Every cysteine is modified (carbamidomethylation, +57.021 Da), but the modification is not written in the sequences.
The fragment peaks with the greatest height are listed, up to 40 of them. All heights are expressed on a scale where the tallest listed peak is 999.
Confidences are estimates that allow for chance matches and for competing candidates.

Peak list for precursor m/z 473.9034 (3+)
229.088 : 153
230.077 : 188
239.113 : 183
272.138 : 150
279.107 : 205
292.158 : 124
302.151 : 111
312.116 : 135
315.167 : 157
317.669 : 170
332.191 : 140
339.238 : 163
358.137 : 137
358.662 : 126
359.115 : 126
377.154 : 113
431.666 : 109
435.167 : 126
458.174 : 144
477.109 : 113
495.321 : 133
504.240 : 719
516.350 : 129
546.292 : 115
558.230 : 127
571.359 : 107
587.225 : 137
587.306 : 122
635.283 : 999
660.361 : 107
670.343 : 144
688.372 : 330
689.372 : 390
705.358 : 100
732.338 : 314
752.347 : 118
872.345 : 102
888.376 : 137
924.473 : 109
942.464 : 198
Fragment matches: 635.28 y6; 504.24 y5; 688.37 b6; 732.34 y7; 942.46 y9; 230.08 int. GDG; 339.24 int. KPL; 315.17 y3-NH3; 458.17 int. PMGDG; 670.34 b6-H2O; 332.19 y3; 358.14 int. GDGQ; 924.47 y9-H2O
Leading candidate: DAYKPLPMGDGQK, probability 90%
Formula: C62H98N16O20S
Mass error: +1.4 ppm
Explained intensity: 50%
Cleavages seen: 5 of 12
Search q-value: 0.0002
Residues the ladder does not order: D1-K4, P5-L6, G9-D10, G11-K13

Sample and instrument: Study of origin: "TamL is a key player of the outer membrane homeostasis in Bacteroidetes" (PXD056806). Taxonomy: Flavobacterium johnsoniae. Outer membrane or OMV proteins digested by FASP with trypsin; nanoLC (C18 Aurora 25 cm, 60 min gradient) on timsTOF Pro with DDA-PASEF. The sample: medium: CYE medium. Protease used: trypsin. MS/MS acquired on timsTOF Pro.